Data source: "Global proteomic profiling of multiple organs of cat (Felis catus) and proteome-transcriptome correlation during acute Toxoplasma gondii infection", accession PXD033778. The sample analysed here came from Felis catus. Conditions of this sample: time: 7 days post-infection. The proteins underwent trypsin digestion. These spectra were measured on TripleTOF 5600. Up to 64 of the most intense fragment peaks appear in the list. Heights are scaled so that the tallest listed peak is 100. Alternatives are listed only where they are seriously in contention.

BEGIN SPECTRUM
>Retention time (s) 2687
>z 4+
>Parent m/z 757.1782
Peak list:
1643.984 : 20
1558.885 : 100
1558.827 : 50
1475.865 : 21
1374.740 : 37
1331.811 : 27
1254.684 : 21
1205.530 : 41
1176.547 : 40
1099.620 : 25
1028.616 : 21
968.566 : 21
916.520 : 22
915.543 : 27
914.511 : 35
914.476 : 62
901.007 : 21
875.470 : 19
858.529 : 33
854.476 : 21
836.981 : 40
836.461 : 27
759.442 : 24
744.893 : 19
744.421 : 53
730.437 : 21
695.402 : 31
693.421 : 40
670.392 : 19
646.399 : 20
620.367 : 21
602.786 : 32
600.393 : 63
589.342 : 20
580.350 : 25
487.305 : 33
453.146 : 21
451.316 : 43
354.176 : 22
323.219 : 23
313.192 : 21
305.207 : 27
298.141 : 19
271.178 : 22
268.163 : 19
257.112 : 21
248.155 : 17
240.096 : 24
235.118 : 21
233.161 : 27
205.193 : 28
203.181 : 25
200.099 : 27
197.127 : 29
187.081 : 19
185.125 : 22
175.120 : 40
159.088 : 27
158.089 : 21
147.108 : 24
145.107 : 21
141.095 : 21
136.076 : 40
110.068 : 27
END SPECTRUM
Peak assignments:
| m/z | ion |
|---|---|
| 175.12 | y1 |
| 487.31 | y4 |
| 600.39 | y5 |
| 914.51 | y8 |
| 1374.74 | b10 |
| 744.42 | b11^2+ |
| 1558.89 | b12 |
| 836.46 | b13^2+ |
| 271.18 | y2-17 |
Best hit: (+304.21)-WQSSSARPVALALQQALGQELAQLR (0.90)
Modified residues: an iTRAQ 8-plex tag on the N-terminus; Bonds covered: 8 of 24; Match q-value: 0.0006; Protein match: Integrator complex subunit 1 (INTS1, A0ABI7W630); Residues: 1368-1392; Measured neutral mass: 3024.684 Da; Stretches of unproven order: W1-A10, Q14-L17, G18-E20, A22-L24